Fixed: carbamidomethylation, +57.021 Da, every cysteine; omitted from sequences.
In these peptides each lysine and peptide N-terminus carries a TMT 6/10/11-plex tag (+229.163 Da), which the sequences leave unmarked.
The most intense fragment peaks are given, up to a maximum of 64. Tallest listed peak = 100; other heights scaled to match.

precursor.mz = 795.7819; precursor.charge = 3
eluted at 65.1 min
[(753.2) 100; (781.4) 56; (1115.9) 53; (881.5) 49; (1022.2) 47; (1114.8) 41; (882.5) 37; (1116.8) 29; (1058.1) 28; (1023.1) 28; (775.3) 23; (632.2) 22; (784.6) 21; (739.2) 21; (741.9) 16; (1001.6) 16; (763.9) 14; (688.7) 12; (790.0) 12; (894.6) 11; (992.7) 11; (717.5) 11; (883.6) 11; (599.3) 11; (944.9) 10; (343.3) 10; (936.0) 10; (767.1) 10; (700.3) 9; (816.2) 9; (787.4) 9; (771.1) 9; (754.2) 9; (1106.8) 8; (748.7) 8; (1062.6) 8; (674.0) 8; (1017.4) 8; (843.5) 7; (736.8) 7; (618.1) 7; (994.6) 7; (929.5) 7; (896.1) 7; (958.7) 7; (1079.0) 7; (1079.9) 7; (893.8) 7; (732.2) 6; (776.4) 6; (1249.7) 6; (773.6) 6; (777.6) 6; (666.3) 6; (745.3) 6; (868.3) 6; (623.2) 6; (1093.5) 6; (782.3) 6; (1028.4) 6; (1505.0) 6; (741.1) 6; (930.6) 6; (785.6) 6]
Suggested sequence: LGAQTPVGVSTLEPGQTLLPR with a sodium ion in place of a proton (+21.982 Da) (unlocalised) [30%]; alternatively anything else [70%]
Annotation:
[(753.2) 100 (b(13)^2+); (781.4) 56 (?); (1115.9) 53 (?); (881.5) 49 (y(8)); (1022.2) 47 (y(20)^2+); (1114.8) 41 (?); (882.5) 37 (?); (1116.8) 29 (?); (1058.1) 28 (?); (1023.1) 28 (?); (775.3) 23 (?); (632.2) 22 (?); (784.6) 21 (y(7)); (739.2) 21 (?); (741.9) 16 (?); (1001.6) 16 (?); (763.9) 14 (?); (688.7) 12 (?); (790.0) 12 (parent-H2O^3+); (894.6) 11 (?); (992.7) 11 (?); (717.5) 11 (?); (883.6) 11 (?); (599.3) 11 (y(5) or b(4)); (944.9) 10 (b(17)^2+); (343.3) 10 (b(1)); (936.0) 10 (?); (767.1) 10 (?); (700.3) 9 (b(5)); (816.2) 9 (?); (787.4) 9 (?); (771.1) 9 (?); (754.2) 9 (?); (1106.8) 8 (?); (748.7) 8 (?); (1062.6) 8 (?); (674.0) 8 (?); (1017.4) 8 (?); (843.5) 7 (y(16)^2+); (736.8) 7 (?); (618.1) 7 (?); (994.6) 7 (?); (929.5) 7 (?); (896.1) 7 (?); (958.7) 7 (?); (1079.0) 7 (?); (1079.9) 7 (?); (893.8) 7 (?); (732.2) 6 (?); (776.4) 6 (?); (1249.7) 6 (?); (773.6) 6 (?); (777.6) 6 (?); (666.3) 6 (?); (745.3) 6 (y(14)^2+); (868.3) 6 (?); (623.2) 6 (?); (1093.5) 6 (?); (782.3) 6 (?); (1028.4) 6 (?); (1505.0) 6 (b(13)); (741.1) 6 (?); (930.6) 6 (?); (785.6) 6 (y(7) isotope)]

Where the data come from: Source organism: Homo sapiens. Sample conditions: material: cells (streptavidin-enriched proximity-labeled proteins); genotype: doxycycline-inducible AT1R-APEX overexpression; extract: biotin-streptavidin enrichment; method: TMT multiplexed labeling, Orbitrap. Protease used: trypsin. MS2 fragmentation method: CID. Fragments were measured at unit resolution, so match them within 0.5 m/z.